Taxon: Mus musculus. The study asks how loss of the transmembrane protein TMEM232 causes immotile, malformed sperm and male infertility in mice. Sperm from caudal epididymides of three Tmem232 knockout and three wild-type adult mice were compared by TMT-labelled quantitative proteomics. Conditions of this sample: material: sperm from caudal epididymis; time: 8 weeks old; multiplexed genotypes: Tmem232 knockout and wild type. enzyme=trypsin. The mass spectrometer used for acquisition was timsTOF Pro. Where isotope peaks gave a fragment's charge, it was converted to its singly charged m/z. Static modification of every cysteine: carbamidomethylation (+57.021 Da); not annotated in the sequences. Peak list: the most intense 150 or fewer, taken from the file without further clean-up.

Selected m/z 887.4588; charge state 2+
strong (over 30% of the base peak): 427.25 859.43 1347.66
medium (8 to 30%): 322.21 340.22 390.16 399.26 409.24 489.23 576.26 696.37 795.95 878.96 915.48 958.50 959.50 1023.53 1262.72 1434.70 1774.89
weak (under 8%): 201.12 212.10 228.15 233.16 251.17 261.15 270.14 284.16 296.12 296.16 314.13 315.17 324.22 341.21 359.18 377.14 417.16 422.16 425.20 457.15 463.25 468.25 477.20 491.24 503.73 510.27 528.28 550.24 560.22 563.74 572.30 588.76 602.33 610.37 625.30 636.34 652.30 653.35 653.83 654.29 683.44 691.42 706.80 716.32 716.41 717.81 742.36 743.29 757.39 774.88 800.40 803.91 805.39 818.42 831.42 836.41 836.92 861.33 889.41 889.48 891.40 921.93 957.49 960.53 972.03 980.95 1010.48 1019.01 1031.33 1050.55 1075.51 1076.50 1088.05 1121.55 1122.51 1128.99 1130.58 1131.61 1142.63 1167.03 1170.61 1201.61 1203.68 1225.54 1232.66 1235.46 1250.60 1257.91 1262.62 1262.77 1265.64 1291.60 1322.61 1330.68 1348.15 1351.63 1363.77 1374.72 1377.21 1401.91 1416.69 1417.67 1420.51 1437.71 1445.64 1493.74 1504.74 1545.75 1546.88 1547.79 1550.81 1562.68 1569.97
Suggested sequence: (+26)-ISLSPEYVYSVSTFR
Assignment confidence: highly likely
Error: +2.6 ppm
Bonds covered: 9 of 14
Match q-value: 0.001
Species: Mus musculus
Peak assignments: internal SL = 201.12; internal SPE = 314.13; b3-H2O = 322.21; b3 = 340.22; internal PEY = 390.16; a4 = 399.26; b4-H2O = 409.24; b4 = 427.25; internal SPEY = 477.20; internal PEYV = 489.23; y4 = 510.27; internal PEYVY = 652.30; b6 = 653.35; y6 = 696.37; y7 = 859.43; b8 = 915.48; y8 = 958.50; y9 = 1121.55; y10 = 1250.60; y11 = 1347.66; y12-H2O = 1416.69; y12-NH3 = 1417.67; y12 = 1434.70; y13 = 1547.79